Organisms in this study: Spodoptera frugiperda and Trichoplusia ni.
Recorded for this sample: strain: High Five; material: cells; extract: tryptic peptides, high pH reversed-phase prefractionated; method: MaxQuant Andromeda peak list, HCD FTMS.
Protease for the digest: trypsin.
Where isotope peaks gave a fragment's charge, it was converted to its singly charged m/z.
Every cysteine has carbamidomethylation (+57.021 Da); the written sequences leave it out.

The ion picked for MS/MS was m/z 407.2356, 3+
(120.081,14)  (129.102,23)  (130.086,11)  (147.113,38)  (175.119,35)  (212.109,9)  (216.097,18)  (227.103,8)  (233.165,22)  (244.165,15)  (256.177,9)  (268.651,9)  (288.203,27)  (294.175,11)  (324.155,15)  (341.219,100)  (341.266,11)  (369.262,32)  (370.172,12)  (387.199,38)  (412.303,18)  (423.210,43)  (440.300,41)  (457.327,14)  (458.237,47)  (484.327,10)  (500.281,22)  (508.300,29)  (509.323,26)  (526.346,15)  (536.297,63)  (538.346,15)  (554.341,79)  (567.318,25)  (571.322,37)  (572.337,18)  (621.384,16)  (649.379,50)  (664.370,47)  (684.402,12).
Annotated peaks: y1 at 175.12, y3 at 387.20, y4 at 458.24, y5 at 571.32, y6 at 684.40, b3 at 423.21, b3^2 at 212.11, b4 at 536.30, b4^2 at 268.65, b5 at 649.38, y3-NH3 at 370.17, a4 at 508.30, a5 at 621.38
Plausible peptides:
  RHEILIAPDR: confident
Modifications: none | Chemical formula: C53H90N18O15 | Calculated monoisotopic mass: 1218.6833 Da | Precursor error: +1.4 ppm | Share of listed intensity explained: 37% | Cleavages seen: 6 of 9 | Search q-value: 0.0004 | Order taken from the database: R1-E3, P8-D9